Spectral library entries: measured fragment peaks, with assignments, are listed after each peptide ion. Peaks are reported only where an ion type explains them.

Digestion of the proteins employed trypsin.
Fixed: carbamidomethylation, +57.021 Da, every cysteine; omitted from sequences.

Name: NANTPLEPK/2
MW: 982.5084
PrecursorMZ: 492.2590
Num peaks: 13
147.112 137 y1
158.092 418 a2
186.086 309 b2
244.166 590 y2
283.101 137 b3-NH3
300.134 137 b3
340.186 446 PLE internal
401.182 343 b4
583.341 999 y5
666.389 146 y6-H2O
684.390 171 y6
722.352 592 b7-H2O
798.424 620 y7
Certainty: probable

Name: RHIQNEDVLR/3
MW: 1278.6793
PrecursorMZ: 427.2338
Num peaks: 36
101.071 346 Q immonium
102.055 138 E immonium
110.072 107 H immonium
112.087 157 R-NH3 immonium
147.587 137 b2++
157.109 47 y1-H2O
158.092 54 y1-NH3
175.119 414 y1
204.129 67 b3++
242.150 30 IQ internal
266.172 88 a2
271.177 102 y2-NH3
277.141 121 b2-NH3
288.202 254 y2
294.167 999 b2
316.667 62 b5-NH3++
325.180 75 b5++
379.256 315 a3
381.187 24 b6-NH3++
387.271 540 y3
389.240 41 b3-H2O
389.700 24 b6++
407.251 489 b3
447.216 20 b7++
502.298 530 y4
507.314 171 a4
535.309 475 b4
613.328 129 y5-H2O
631.341 197 y5
649.353 138 b5
728.356 142 y6-NH3
745.383 445 y6
855.433 81 y7-H2O
856.413 180 y7-NH3
873.436 56 y7
876.397 45 b7-NH3
Certainty: confident